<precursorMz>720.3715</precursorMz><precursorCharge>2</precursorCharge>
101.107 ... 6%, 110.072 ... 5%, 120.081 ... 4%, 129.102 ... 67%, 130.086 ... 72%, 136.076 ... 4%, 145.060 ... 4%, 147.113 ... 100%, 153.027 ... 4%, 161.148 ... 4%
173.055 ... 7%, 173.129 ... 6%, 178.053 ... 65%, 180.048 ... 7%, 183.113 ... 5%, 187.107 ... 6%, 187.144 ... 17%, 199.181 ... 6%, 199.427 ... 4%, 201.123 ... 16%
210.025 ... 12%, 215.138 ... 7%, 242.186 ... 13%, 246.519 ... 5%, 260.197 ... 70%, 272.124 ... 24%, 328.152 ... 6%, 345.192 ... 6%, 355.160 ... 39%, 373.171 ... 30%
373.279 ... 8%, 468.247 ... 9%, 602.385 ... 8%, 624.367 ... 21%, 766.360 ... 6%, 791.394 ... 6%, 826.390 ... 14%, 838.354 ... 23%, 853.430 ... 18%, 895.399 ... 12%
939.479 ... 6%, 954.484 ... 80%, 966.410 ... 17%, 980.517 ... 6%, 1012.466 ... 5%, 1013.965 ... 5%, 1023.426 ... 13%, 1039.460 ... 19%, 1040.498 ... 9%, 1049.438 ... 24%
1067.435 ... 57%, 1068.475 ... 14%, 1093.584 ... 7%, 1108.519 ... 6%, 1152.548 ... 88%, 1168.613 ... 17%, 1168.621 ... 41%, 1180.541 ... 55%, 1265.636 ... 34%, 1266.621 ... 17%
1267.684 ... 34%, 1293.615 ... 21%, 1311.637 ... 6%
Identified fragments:
- 147.113: y1
- 260.197: y2
- 373.279: y3
- 602.385: y6
- 853.430: y8
- 954.484: y9
- 1168.621: y11
- 1267.684: y12
- 173.055: b2
- 272.124: b3
- 373.171: b4
- 838.354: b8
- 966.410: b10
- 1180.541: b12
- 1293.615: b13
- 129.102: y1-H2O
- 130.086: y1-NH3
- 242.186: y2-H2O
- 355.160: b4-H2O
- 468.247: b5-H2O
- 1049.438: b11-H2O
- 145.060: a2
- 1152.548: a12
- 1265.636: a13
- 173.129: internal-VT-CO
- 183.113: internal-VT-H2O
- 187.144: internal-TI-CO
- 201.123: internal-VT
- 215.138: internal-TI
- 101.107: imm. K
Candidate: GDVTITNDGATILK + a sodium ion in place of a proton (+21.982 Da) (site open) (90%)
Observed mass: 1438.728 Da

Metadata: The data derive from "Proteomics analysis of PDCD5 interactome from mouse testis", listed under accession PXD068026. Taxon: Mus musculus. The sample: material: testis; genotype: wild type; extract: PDCD5 immunoprecipitate. Digestion of the proteins employed trypsin. Spectra were acquired on Q Exactive Plus. Where isotope peaks gave a fragment's charge, it was converted to its singly charged m/z.